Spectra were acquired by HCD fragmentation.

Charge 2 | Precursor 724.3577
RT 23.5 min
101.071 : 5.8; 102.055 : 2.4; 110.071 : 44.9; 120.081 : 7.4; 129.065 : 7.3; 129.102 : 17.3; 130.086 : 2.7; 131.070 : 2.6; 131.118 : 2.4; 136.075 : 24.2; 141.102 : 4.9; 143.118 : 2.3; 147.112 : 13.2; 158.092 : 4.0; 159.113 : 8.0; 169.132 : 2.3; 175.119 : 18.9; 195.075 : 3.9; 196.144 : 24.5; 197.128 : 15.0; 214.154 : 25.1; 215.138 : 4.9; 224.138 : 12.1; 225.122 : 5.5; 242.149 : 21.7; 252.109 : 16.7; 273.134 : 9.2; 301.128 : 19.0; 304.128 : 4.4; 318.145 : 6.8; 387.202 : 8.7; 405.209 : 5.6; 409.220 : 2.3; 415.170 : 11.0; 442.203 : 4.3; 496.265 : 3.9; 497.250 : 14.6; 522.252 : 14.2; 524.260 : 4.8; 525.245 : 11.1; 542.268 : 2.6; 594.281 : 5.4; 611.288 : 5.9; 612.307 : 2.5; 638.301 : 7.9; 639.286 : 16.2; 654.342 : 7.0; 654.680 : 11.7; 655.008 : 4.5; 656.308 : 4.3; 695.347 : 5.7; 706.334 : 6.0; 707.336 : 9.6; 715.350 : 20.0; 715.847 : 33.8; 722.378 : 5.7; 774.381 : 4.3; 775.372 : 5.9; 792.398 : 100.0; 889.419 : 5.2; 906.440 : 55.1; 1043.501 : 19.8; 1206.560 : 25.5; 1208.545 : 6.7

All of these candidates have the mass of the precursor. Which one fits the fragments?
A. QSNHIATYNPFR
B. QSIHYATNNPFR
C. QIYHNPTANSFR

Choose C, QIYHNPTANSFR. Matched ions (b and y): 1 for A, 1 for B and 12 for C.

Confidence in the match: 0.99
Ions assigned:
792.398 y7
906.440 y8
110.071 immonium H
715.847 precursor-NH3++
1206.560 y10
214.154 a2
136.075 immonium Y
242.149 b2
715.350 precursor-H2O++
1043.501 y9
301.128 internal-YH
175.119 y1
252.109 internal-HN
639.286 b5-NH3
522.252 y9++
224.138 b2-H2O
525.245 b4-NH3
415.170 internal-YHN
273.134 internal-YH-CO
387.202 b3-H2O
638.301 b5-H2O
120.081 immonium F
775.372 y7-NH3
101.071 a1
695.347 y6
405.209 b3
225.122 b2-NH3
889.419 y8-NH3
524.260 b4-H2O
656.308 b5
774.381 y7-H2O
158.092 y1-NH3
542.268 b4
409.220 y3